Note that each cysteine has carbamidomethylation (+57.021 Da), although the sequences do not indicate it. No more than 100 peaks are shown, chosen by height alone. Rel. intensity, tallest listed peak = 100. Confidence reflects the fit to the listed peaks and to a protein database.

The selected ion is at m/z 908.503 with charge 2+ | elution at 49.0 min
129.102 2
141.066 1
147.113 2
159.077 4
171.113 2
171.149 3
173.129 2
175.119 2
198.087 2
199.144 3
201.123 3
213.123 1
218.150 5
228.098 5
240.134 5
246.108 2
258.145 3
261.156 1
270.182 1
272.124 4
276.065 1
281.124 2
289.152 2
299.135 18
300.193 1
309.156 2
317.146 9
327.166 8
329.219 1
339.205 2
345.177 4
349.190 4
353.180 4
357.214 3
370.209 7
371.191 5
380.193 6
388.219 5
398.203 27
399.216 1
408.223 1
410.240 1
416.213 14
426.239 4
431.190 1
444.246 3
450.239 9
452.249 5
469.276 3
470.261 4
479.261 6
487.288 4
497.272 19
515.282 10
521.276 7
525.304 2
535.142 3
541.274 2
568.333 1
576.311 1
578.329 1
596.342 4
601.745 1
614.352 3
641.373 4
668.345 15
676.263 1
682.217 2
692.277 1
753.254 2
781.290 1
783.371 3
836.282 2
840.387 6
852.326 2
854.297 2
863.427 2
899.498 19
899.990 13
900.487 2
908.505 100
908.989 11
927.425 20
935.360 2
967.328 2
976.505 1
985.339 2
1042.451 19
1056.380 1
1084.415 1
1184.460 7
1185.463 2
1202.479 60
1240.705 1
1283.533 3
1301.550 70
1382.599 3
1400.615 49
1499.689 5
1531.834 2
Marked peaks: 175.12 [y1], 576.31 [y5], 863.43 [y8], 899.50 [p-H2O++], 908.51 [p++], 976.51 [y9], 1240.71 [b11], 1531.83 [y14]
Best match: QRESIILIASENVTSR, probability 90%
PTMs: none
Formula: C76H134N24O27
Calculated monoisotopic mass: 1814.9850 Da
Backbone bonds with an ion: 5 of 15
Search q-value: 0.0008
Protein match: Serine hydroxymethyltransferase (SMACR_03713, A0A8S9A4H1)
Species: Sordaria macrospora
Neutral mass: 1814.991 Da
Looks chimeric with: ASGTVVVCDSGDFATMAK (2+, m/z 908.41): 147.11 [y1], 159.08 [b2], 218.15 [y2], 317.15 [b4], 349.19 [y3], 416.21 [b5], 450.24 [y4], 515.28 [b6], 521.28 [y5], 614.35 [b7], 668.35 [y6], 783.37 [y7], 927.43 [y9], 1042.45 [y10], 1202.48 [y11], 1301.55 [y12], 1400.62 [y13], 1499.69 [y14]

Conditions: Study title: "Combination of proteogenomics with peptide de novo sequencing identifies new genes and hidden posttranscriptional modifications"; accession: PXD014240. Source species: Sordaria macrospora. Recorded for this sample: strain: R19027 (wild type); genotype: wild type; genome: PRJNA391581; material: mycelium; time: 7 days; medium: BMM liquid medium; method: trypsin digestion, pH 8. The protein sample was treated with trypsin for digestion.